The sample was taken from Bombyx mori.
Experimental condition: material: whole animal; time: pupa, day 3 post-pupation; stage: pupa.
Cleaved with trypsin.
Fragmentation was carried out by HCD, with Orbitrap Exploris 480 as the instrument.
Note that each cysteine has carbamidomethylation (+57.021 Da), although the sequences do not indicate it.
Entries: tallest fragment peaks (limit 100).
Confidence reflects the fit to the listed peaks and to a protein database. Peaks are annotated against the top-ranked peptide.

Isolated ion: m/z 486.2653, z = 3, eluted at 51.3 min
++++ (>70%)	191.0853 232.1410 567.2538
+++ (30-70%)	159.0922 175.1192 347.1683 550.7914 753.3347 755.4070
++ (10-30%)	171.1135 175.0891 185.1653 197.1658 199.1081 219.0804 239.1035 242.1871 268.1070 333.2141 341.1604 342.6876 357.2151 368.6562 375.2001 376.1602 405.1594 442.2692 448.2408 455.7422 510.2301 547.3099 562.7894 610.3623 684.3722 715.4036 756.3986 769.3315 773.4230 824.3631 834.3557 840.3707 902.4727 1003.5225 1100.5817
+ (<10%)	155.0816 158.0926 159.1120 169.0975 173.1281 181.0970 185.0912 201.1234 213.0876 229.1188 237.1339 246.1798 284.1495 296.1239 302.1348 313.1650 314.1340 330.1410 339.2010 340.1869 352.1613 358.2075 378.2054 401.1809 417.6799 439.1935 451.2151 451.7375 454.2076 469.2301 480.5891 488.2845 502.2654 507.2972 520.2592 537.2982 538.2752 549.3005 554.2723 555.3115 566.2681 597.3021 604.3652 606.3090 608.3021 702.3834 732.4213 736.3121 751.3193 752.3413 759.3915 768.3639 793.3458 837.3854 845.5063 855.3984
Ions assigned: b2 (242.1871) | y2 (246.1798) | internal-DPT-H2O (296.1239) | internal-VDS (302.1348) | internal-DPT (314.1340) | y3 (333.2141) | b3-H2O (339.2010) | b3-NH3 (340.1869) | y6++ (342.6876) | internal-HVD (352.1613) | b3 (357.2151) | y7++ (378.2054) | internal-HVDS (439.1935) | y4 (448.2408) | y8++ (451.7375) | b8++ (455.7422) | prec-NH3+++ (480.5891) | y9++ (502.2654) | b5-H2O (537.2982) | y5 (547.3099) | y10++ (550.7914) | b10-NH3++ (554.2723) | b5 (555.3115) | b10++ (562.7894) | b11-H2O++ (597.3021) | b11++ (606.3090) | y11++ (608.3021) | y6 (684.3722) | b6 (702.3834) | y7 (755.4070) | b7-NH3 (756.3986) | b7 (773.4230) | y8 (902.4727) | y9 (1003.5225) | y10 (1100.5817)
Best candidate: KLDPTFAHVDSVK
How sure: 0.99
Alternative assignments: nothing close
Molecular formula: C66H105N17O20
Calculated monoisotopic mass: 1455.7722 Da
Error: +1.3 ppm
Explained intensity: 30%
Bond coverage: 10 of 12
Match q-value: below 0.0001
Order taken from the database: K1-L2, V12-K13